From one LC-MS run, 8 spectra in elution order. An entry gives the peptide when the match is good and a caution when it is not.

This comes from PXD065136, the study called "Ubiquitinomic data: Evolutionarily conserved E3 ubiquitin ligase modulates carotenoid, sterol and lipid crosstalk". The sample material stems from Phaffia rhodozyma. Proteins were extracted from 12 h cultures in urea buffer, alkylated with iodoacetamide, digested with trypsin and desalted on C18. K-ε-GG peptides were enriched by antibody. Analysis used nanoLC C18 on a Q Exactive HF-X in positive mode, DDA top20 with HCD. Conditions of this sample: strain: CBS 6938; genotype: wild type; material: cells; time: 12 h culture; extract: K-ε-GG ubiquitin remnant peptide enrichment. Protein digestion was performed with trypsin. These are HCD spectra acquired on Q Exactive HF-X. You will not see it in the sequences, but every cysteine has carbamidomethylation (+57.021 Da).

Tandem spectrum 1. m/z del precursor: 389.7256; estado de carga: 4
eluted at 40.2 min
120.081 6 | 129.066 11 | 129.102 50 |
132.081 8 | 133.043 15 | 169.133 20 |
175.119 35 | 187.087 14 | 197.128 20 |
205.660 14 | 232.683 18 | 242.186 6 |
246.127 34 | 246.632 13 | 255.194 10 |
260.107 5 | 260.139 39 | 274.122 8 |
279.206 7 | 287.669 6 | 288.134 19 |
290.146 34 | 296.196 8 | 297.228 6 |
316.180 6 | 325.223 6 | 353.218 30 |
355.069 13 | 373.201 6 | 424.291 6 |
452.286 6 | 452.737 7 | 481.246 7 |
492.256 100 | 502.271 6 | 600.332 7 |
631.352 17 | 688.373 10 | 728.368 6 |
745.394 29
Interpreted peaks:
| m/z | ion |
|---|---|
| 175.12 | y1 |
| 290.15 | y2 |
| 631.35 | y4 |
| 316.18 | y4(2+) |
| 745.39 | y5 |
| 373.20 | y5(2+) |
| 242.19 | b2 |
| 728.37 | y5-NH3 |
| 296.20 | PVV internal |
| 325.22 | KPV internal |
| 424.29 | KPVV internal |
| 133.04 | immonium C(cam) |
Putative IDs:
1. IKPVVCINK(+114.04)VDR picked at isotope +1 - 0.80
2. IK(+114.04)PVVCINKVDR picked at isotope +1 - 0.05
Same sequence; the site is what is uncertain.
Precursor neutral mass: 1554.873 Da (M+1 peak)

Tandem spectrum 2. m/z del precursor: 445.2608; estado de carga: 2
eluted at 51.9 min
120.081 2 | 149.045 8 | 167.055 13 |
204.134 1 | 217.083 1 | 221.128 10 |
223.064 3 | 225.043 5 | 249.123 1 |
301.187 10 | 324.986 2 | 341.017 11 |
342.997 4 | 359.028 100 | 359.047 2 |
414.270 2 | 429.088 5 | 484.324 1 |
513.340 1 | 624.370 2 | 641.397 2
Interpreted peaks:
| m/z | ion |
|---|---|
| 204.13 | y2 |
| 301.19 | y3 |
| 414.27 | y4 |
| 513.34 | y5 |
| 641.40 | y6 |
| 249.12 | b2 |
| 624.37 | y6-NH3 |
| 221.13 | a2 |
| 120.08 | immonium F |
Putative IDs:
1. TFQVLPGK - 0.95
Molecular formula: C42H68N10O11
Precursor mass error: +0.2 ppm
Precursor neutral mass: 888.507 Da

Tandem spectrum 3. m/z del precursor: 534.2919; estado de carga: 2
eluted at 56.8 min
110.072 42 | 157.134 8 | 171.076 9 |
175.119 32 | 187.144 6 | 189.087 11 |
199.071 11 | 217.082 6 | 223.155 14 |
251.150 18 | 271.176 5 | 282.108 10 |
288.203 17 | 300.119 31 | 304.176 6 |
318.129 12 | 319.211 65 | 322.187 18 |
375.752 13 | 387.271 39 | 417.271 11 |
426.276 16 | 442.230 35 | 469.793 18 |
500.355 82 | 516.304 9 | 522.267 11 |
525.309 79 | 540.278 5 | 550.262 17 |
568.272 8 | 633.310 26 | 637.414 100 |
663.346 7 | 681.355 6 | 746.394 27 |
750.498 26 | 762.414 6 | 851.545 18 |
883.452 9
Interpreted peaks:
| m/z | ion |
|---|---|
| 175.12 | y1 |
| 633.31 | y5 |
| 746.39 | y6 |
| 883.45 | y7 |
| 442.23 | y7(2+) |
| 322.19 | b3 |
| 304.18 | b3-H2O |
| 157.13 | a2 |
| 110.07 | immonium H |
Putative IDs:
1. AIHINWTGR - 0.99
Molecular formula: C48H74N16O12
Precursor mass error: +1.9 ppm
Precursor neutral mass: 1066.569 Da

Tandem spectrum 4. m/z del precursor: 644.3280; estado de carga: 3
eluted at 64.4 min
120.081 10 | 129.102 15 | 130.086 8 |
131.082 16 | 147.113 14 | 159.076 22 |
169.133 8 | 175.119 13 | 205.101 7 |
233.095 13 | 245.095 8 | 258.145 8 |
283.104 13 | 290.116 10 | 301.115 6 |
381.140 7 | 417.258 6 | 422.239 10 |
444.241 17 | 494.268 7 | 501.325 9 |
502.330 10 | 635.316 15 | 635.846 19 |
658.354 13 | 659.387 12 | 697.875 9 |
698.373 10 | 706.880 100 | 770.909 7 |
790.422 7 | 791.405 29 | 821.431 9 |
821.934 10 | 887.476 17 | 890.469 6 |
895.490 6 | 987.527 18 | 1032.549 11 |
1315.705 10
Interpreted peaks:
| m/z | ion |
|---|---|
| 147.11 | y1 |
| 422.24 | y3 |
| 895.49 | y8 |
| 1032.55 | y9 |
| 1315.71 | y12 |
| 658.35 | y12(2+) |
| 706.88 | y13(2+) |
| 770.91 | y15(2+) |
| 821.43 | y16(2+) |
| 159.08 | b2 |
| 290.12 | b3 |
| 129.10 | y1-H2O |
| 130.09 | y1-NH3 |
| 258.15 | y2-NH3 |
| 697.88 | y13-H2O(2+) |
| 698.37 | y13-NH3(2+) |
| 131.08 | a2 |
| 205.10 | MT-CO internal |
| 233.10 | MT internal |
| 120.08 | immonium F |
| 821.93 | y16(2+)+i |
Putative IDs:
1. SAMTGAPPSVHTTASIFQK - 0.99
Molecular formula: C84H135N23O27S
Precursor mass error: +0.2 ppm
Precursor neutral mass: 1929.962 Da

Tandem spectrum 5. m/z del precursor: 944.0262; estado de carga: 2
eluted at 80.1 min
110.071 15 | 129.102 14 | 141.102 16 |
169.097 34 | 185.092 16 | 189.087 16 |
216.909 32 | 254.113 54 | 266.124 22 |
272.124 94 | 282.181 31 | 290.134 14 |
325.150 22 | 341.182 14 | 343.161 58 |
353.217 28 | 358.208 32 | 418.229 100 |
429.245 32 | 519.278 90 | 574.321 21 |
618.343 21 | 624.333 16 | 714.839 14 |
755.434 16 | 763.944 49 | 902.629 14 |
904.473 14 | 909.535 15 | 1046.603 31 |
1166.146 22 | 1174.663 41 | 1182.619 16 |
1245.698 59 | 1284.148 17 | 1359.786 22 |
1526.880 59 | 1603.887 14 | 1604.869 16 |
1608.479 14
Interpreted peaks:
| m/z | ion |
|---|---|
| 418.23 | y4 |
| 519.28 | y5 |
| 618.34 | y6 |
| 1046.60 | y10 |
| 1174.66 | y11 |
| 1245.70 | y12 |
| 1526.88 | y15 |
| 763.94 | y15(2+) |
| 189.09 | b2 |
| 290.13 | b3 |
| 129.10 | y1-H2O |
| 755.43 | y15-NH3(2+) |
| 272.12 | b3-H2O |
| 343.16 | b4-H2O |
| 624.33 | b7-H2O |
| 141.10 | AP-CO internal |
| 169.10 | AP internal |
| 185.09 | PS internal |
| 282.18 | PAL internal |
| 341.18 | TAPA internal |
| 353.22 | APAL internal |
Putative IDs:
1. TSTAPALAQTTLLVTPSSK - 0.99
Molecular formula: C82H143N21O29
Precursor mass error: +0.9 ppm
Precursor neutral mass: 1886.038 Da

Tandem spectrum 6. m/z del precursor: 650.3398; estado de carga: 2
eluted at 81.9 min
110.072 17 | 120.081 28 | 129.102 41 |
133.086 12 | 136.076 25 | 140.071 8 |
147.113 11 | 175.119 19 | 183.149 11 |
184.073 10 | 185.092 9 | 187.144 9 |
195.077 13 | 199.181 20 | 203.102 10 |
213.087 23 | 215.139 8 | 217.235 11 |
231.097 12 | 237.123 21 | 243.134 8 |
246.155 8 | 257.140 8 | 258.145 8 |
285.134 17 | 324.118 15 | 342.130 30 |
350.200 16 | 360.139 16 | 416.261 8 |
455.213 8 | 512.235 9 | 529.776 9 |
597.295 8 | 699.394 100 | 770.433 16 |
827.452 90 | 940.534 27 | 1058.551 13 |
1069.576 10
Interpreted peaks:
| m/z | ion |
|---|---|
| 175.12 | y1 |
| 246.16 | y2 |
| 416.26 | y4 |
| 699.39 | y6 |
| 350.20 | y6(2+) |
| 770.43 | y7 |
| 827.45 | y8 |
| 940.53 | y9 |
| 1069.58 | y10 |
| 231.10 | b2 |
| 360.14 | b3 |
| 213.09 | b2-H2O |
| 342.13 | b3-H2O |
| 455.21 | b4-H2O |
| 512.24 | b5-H2O |
| 203.10 | a2 |
| 215.14 | EL-CO internal |
| 243.13 | EL internal |
Putative IDs:
1. ETELGAPWGLAR - 0.99
Molecular formula: C58H90N16O18
Precursor mass error: +2.4 ppm
Precursor neutral mass: 1298.665 Da

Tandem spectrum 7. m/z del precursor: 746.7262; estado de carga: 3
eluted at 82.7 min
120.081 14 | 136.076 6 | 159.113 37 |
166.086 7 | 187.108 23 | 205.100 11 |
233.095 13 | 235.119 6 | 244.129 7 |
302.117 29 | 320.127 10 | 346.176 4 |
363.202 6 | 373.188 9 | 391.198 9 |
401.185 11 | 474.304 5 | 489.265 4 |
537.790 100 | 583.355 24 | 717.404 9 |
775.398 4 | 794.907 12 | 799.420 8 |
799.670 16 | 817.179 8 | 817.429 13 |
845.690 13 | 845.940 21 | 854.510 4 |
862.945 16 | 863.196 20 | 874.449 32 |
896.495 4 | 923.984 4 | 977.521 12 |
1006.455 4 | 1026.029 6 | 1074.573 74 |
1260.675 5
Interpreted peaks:
| m/z | ion |
|---|---|
| 474.30 | y4 |
| 896.50 | y8 |
| 775.40 | y14(2+) |
| 874.45 | y16(2+) |
| 923.98 | y17(2+) |
| 1026.03 | y19(2+) |
| 187.11 | b2 |
| 244.13 | b3 |
| 391.20 | b4 |
| 373.19 | b4-H2O |
| 159.11 | a2 |
| 363.20 | a4 |
| 120.08 | immonium F |
Putative IDs:
1. SVGFVPTMGSLHQGHLDLVSR picked at isotope +1 - 0.90
Molecular formula: C98H157N29O29S
Precursor neutral mass: 2237.157 Da (M+1 peak)

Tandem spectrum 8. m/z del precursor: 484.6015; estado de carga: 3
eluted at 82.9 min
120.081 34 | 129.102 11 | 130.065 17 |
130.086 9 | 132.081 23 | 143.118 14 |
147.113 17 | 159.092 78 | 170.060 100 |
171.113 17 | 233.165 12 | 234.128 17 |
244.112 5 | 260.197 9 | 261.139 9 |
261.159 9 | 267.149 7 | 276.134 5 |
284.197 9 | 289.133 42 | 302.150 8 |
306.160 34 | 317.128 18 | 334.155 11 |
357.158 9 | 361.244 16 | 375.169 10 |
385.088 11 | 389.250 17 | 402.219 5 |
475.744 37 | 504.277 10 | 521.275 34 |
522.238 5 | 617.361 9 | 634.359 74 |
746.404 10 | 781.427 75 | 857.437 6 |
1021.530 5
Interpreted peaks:
| m/z | ion |
|---|---|
| 147.11 | y1 |
| 389.25 | y2 |
| 504.28 | y3 |
| 617.36 | y4 |
| 746.40 | y5 |
| 1021.53 | y7 |
| 171.11 | b2 |
| 284.20 | b3 |
| 129.10 | y1-H2O |
| 130.09 | y1-NH3 |
| 857.44 | y6-NH3 |
| 143.12 | a2 |
| 120.08 | immonium F |
Putative IDs:
1. VALFFQELDK(+114.04)K - 0.99
Molecular formula: C68H106N16O19
Precursor mass error: +0.5 ppm
Precursor neutral mass: 1450.783 Da